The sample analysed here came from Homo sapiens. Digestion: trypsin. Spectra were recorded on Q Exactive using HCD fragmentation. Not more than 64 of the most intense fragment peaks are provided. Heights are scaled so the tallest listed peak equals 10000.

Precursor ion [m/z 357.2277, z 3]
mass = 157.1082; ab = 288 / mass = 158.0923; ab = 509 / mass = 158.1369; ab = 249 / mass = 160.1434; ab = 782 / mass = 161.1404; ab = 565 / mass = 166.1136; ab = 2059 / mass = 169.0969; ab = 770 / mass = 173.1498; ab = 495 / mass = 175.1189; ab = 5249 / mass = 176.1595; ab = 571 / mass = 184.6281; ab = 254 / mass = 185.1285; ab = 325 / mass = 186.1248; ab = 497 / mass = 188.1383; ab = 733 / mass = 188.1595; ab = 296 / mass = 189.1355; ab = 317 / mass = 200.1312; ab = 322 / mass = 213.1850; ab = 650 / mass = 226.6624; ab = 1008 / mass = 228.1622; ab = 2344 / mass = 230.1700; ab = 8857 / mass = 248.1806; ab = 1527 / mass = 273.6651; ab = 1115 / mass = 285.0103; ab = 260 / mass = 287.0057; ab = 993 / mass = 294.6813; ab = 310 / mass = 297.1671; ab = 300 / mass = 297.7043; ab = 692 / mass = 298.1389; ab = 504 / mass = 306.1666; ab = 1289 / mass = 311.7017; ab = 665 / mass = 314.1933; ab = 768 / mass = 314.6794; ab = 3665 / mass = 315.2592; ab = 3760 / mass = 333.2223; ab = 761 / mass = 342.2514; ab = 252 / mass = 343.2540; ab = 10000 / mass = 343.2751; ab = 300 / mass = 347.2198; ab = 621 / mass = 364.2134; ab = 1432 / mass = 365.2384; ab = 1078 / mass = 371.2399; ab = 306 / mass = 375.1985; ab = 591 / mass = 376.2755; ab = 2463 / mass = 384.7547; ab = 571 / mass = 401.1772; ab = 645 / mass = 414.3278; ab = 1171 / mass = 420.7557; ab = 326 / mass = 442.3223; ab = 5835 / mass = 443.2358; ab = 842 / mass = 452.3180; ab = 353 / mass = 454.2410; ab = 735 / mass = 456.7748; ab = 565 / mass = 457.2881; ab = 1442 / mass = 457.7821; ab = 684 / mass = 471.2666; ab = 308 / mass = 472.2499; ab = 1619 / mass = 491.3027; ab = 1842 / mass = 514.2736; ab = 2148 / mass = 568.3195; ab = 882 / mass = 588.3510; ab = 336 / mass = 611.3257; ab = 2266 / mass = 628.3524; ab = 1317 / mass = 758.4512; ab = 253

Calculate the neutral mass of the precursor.
1068.661 Da, calculated as (m/z − 1.00728) × 3.

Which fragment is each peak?
175.1189 (y1 +R), 166.1136 (y2 2+ +R), 628.3524 (y5 +PAE), 314.6794 (y5 2+), 364.2134 (y6 2+ +V), 343.2540 (b1 +[+229.1629]-L), 442.3223 (b2 +V), 157.1082 (y1-H2O), 158.0923 (y1-NH3), 314.1933 (y2-NH3), 443.2358 (y3-NH3), 514.2736 (y4-NH3), 611.3257 (y5-NH3), 306.1666 (y5-NH3 2+), 315.2592 (a1), 414.3278 (a2), 169.0969 (int PA), 298.1389 (int PAE), 454.2410 (int PAER), 230.1700 (whole tag)

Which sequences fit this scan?
[+229.1629]-LVPAERR
Reliability: strong

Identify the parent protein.
Caveolae-associated protein 1 (CAVIN1, Q6NZI2), residues 281 to 287.

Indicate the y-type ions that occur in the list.
y1, y2, y5 and y6.